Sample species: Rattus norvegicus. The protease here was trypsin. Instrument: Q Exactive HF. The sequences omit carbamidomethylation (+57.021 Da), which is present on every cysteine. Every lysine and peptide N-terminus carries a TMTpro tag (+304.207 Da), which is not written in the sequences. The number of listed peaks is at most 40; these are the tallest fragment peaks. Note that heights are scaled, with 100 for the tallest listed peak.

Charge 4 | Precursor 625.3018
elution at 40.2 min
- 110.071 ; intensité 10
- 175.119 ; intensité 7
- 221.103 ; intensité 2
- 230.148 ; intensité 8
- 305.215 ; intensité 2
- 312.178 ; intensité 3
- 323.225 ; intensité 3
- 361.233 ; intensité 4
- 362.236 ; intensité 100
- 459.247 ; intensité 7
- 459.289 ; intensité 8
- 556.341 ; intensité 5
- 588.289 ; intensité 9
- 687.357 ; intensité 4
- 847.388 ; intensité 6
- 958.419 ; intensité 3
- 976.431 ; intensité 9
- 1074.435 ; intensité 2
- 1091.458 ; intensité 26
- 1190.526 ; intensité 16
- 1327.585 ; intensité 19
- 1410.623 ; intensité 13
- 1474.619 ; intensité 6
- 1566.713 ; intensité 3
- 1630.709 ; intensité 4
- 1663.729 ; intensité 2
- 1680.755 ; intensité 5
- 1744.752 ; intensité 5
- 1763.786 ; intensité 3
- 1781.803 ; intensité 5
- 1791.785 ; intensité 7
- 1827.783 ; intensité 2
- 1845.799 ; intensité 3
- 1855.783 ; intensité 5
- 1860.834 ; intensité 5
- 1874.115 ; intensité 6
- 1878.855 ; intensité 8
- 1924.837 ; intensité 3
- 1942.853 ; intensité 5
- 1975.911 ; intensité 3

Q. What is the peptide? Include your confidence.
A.
1) GPPPTNGVM[Oxidation]HVDECVEFHR (prob. 0.99)

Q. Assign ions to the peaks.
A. 175.119 is y1, 312.178 is y2, 459.247 is y3, 588.289 is y4, 687.357 is y5, 847.388 is y6, 976.431 is y7, 1091.458 is y8, 1190.526 is y9, 1327.585 is y10, 1474.619 is y11, 1630.709 is y13, 1744.752 is y14, 1845.799 is y15, 1942.853 is y16, 362.236 is b1, 459.289 is b2, 556.341 is b3, 958.419 is y7-H2O, 1074.435 is y8-NH3, 1410.623 is y11-CH4SO, 1566.713 is y13-CH4SO, 1680.755 is y14-CH4SO, 1781.803 is y15-CH4SO, 1827.783 is y15-H2O, 1878.855 is y16-CH4SO, 1924.837 is y16-H2O, 1975.911 is y17-CH4SO, 110.071 is imm. H, 305.215 is tag ion